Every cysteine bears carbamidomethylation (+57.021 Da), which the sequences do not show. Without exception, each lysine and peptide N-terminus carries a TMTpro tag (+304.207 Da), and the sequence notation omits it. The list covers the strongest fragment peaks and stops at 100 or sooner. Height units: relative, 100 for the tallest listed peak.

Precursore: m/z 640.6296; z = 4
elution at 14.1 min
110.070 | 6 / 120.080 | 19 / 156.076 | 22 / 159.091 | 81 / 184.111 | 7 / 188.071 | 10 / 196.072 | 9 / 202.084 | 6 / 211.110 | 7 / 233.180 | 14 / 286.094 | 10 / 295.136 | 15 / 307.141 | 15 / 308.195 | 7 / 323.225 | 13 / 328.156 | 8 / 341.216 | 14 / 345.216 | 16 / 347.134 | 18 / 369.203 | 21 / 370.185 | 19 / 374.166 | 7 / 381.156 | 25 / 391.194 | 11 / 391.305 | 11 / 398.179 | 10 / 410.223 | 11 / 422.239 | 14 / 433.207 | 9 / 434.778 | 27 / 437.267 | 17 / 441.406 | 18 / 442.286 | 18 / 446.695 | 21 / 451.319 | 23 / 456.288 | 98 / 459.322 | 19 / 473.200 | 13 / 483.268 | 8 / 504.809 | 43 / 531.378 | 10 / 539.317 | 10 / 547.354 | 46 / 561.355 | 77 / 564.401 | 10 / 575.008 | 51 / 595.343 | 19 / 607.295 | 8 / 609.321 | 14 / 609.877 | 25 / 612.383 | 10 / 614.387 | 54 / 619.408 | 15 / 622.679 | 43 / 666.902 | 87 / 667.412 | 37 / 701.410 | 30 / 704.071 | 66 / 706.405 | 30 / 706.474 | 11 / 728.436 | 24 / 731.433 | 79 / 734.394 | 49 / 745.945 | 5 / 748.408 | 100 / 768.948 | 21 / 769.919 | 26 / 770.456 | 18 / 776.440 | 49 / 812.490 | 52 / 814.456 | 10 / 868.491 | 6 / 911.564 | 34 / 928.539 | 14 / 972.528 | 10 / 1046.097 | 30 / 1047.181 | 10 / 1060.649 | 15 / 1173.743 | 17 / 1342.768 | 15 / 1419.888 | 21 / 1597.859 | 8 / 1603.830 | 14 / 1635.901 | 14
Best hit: LLSHGVPLPNWLINSYK 0.99
Modifications: only the fixed ones
Formula: C109[13C]14H193N25[15N]4O29
Monoisotopic mass: 2558.4870 Da
Mass error: +0.9 ppm
Matched intensity: 37%
Bond coverage: 11 of 16
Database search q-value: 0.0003
Taxon: Homo sapiens
Peak assignments: 110.07: immonium H, 159.09: immonium W, 308.20: int. PLP, 341.22: int. LIN, 398.18: int. PNW, 422.24: int. PLPN, 451.32: y1+, 456.29: b6++, 504.81: b7++, 531.38: b2+, 561.36: b8++, 609.88: b9++, 614.39: y2+, 666.90: b10++, 701.41: y3+, 776.44: y10++, 812.49: b5+, 911.56: b6+, 928.54: y5+, 1046.10: b16-H2O++

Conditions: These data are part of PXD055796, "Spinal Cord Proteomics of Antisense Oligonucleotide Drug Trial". Sample from Homo sapiens. The sample: run type: fraction series; material: spinal cord tissue; extract: high-pH reversed-phase peptide fraction; fraction: 62. Proteolytic enzyme: trypsin. MS/MS on Orbitrap Astral, fragmentation by HCD.